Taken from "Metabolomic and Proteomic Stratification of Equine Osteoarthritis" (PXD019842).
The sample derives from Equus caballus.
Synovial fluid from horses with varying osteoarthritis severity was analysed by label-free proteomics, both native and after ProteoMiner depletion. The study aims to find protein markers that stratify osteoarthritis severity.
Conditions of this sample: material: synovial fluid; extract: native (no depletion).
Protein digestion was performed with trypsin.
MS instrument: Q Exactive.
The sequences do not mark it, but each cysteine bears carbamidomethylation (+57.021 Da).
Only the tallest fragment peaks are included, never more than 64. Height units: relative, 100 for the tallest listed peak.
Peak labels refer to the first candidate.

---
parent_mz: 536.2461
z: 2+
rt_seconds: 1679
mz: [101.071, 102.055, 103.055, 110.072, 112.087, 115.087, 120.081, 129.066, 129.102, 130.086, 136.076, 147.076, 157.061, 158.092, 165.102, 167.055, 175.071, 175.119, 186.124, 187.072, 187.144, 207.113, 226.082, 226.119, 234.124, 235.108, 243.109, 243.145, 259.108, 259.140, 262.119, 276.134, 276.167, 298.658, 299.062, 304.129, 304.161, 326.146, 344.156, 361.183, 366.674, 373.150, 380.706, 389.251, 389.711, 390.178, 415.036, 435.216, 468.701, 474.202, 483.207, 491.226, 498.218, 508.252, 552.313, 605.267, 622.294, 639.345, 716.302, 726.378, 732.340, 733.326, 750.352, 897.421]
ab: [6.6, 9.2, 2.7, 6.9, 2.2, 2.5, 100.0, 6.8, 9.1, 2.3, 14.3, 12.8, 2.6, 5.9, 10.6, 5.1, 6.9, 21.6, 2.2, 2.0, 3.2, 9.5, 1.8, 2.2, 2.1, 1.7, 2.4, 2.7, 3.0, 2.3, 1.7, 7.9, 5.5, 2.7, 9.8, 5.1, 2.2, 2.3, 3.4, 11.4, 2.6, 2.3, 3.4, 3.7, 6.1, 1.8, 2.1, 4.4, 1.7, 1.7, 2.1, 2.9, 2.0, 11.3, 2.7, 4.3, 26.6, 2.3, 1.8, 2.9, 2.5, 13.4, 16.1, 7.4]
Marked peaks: F immonium at 120.081, y5 at 622.294, y1 at 175.119, y6 at 750.352, y6-NH3 at 733.326, a2 at 147.076, y3 at 361.183, y4 at 508.252, int(SF-CO) at 207.113, E immonium at 102.055, int(FQ) at 276.134, y7 at 897.421, b2 at 175.071, Q immonium at 101.071, y1-NH3 at 158.092, b3-H2O at 304.129, y5-NH3 at 605.267, y3-NH3 at 344.156, y4-NH3 at 491.226, b2-H2O at 157.061, y6-H2O++ at 366.674, y6-H2O at 732.340, int(QN) at 243.109, R-NH3 immonium at 112.087, y2 at 304.161, int(NF-CO) at 234.124, int(GE) at 187.072, int(FQN) at 390.178, int(NF) at 262.119, int(SF) at 235.108
Shortlist:
- SSFQNFGER - 0.99
Modifications: none
Elemental formula: C46H66N14O16
Error: -0.4 ppm
Protein's organism: Equus caballus
Measured neutral mass: 1070.478 Da